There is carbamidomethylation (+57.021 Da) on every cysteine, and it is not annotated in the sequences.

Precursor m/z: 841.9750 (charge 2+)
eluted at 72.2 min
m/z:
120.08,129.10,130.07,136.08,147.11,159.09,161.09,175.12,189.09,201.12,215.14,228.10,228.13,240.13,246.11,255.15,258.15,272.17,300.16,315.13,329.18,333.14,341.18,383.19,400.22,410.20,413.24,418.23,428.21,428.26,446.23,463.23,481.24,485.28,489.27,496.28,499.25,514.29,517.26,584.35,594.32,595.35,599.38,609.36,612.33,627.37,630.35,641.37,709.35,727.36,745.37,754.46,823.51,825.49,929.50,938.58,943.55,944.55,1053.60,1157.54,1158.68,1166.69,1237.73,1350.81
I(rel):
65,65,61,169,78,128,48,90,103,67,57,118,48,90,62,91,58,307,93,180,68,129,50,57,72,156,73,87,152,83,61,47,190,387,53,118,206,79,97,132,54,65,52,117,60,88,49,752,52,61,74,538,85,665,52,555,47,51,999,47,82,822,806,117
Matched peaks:
* 175.12 = y1 +R
* 272.17 = y2 +P
* 428.26 = y4 +GV
* 485.28 = y5 +G
* 584.35 = y6 +V
* 641.37 = y7 +G
* 754.46 = y8 +L
* 825.49 = y9 +A
* 938.58 = y10 +L
* 1053.60 = y11 +D
* 1166.69 = y12 +L
* 1237.73 = y13 +A
* 1350.81 = y14 +L
* 189.09 = b2 +ST
* 246.11 = b3 +G
* 333.14 = b4 +S
* 446.23 = b5 +L
* 517.26 = b6 +A
* 630.35 = b7 +L
* 745.37 = b8 +D
* 255.15 = y2-NH3
* 228.10 = b3-H2O
* 315.13 = b4-H2O
* 428.21 = b5-H2O
* 499.25 = b6-H2O
* 612.33 = b7-H2O
* 727.36 = b8-H2O
* 161.09 = a2
* 418.23 = a5
* 489.27 = a6
* 201.12 = internal-SL
* 240.13 = internal-GSL-H2O
* 258.15 = internal-GSL
* 300.16 = internal-ALD
* 329.18 = internal-GSLA
* 413.24 = internal-LALD
Top candidate: STGSLALDLALGVGGVPR (99%)
PTMs: none
Calculated mass: 1681.9363 Da
Precursor mass error: -0.5 ppm
Share of listed intensity explained: 79%
Cleavages seen: 15 of 17
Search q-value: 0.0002
Source protein: Protein RecA (recA, A0A857DHV0)
Residues: 42-59
Species: Dehalobacter restrictus
Measured neutral mass: 1681.935 Da
Peptide ends: one end was not made by the enzyme

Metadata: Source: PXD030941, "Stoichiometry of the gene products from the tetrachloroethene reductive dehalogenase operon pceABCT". Sample from Dehalobacter restrictus. Proteolysis was carried out with trypsin. Mass spectrometer Orbitrap Exploris 480, fragmentation HCD.